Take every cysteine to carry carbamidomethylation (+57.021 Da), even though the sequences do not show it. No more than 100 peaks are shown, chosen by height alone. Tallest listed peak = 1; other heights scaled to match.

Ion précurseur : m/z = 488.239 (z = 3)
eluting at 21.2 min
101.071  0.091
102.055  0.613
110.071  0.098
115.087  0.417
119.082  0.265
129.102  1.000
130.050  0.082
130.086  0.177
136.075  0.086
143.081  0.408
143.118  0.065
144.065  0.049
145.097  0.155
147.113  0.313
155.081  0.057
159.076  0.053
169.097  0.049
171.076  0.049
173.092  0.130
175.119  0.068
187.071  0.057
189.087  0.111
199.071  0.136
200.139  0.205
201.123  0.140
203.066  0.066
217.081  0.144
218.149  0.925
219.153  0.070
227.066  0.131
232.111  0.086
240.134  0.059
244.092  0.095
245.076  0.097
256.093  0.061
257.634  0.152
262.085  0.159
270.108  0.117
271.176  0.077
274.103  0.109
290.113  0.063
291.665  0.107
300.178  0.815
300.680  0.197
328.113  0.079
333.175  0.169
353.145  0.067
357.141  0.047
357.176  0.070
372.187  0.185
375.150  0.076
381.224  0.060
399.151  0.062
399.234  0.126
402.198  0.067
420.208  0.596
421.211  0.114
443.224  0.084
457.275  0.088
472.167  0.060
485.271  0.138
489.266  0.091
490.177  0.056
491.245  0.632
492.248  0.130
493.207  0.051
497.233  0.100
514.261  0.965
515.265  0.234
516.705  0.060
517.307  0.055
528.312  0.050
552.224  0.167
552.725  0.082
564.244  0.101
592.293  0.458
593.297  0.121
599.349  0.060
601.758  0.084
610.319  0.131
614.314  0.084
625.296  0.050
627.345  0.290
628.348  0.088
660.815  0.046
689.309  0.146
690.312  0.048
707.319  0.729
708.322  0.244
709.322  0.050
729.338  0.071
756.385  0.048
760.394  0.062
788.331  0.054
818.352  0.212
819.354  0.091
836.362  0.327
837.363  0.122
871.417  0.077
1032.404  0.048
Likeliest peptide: AAKQDIEDTASDAK (99%)
Formula: C59H99N17O26 | Theoretical neutral mass: 1461.6947 Da | Cleavages seen: 12 of 13 | Protein's organism: Homo sapiens | Neutral mass: 1461.695 Da
Assignments: 101.071 (Q immonium), 102.055 (E immonium), 115.087 (a2), 129.102 (y1-H2O), 130.086 (y1-NH3), 143.081 (b2), 145.097 (int(TA-CO)), 147.113 (y1), 155.081 (int(TA-H2O)), 159.076 (int(AS)), 173.092 (int(TA)), 187.071 (int(DA)), 189.087 (int(DT-CO)), 199.071 (int(DT-H2O)), 200.139 (y2-H2O), 201.123 (y2-NH3), 203.066 (int(SD)), 217.081 (int(DT)), 218.149 (y2), 219.153 (y2 M+1), 227.066 (int(ED-H2O)), 244.092 (int(QD)), 245.076 (int(ED)), 256.093 (int(ASD-H2O)), 257.634 (b5^2), 271.176 (b3), 274.103 (int(ASD)), 333.175 (y3), 357.176 (int(QDI)), 372.187 (int(KQD)), 375.150 (int(DTAS)), 381.224 (b4-H2O), 399.234 (b4), 402.198 (y4-H2O), 420.208 (y4), 421.211 (y4 M+1), 443.224 (int(AKQD)), 485.271 (int(KQDI)), 491.245 (y5), 492.248 (y5 M+1), 497.233 (b5-NH3), 514.261 (b5), 515.265 (b5 M+1), 592.293 (y6), 593.297 (y6 M+1), 599.349 (a6), 610.319 (b6-NH3), 627.345 (b6), 628.348 (b6 M+1), 660.815 (y12^2), 689.309 (y7-H2O), 690.312 (y7-H2O M+1), 707.319 (y7), 708.322 (y7 M+1), 709.322 (y7 M+2), 756.385 (b7), 818.352 (y8-H2O), 819.354 (y8-H2O M+1), 836.362 (y8), 837.363 (y8 M+1), 871.417 (b8)

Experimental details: This one is from Homo sapiens. Experimental condition: method: strong cation exchange fractionation; extract: strong cation exchange peptide fraction; fraction: SCX fraction 3. Proteolysis: trypsin. Fragmentation: HCD.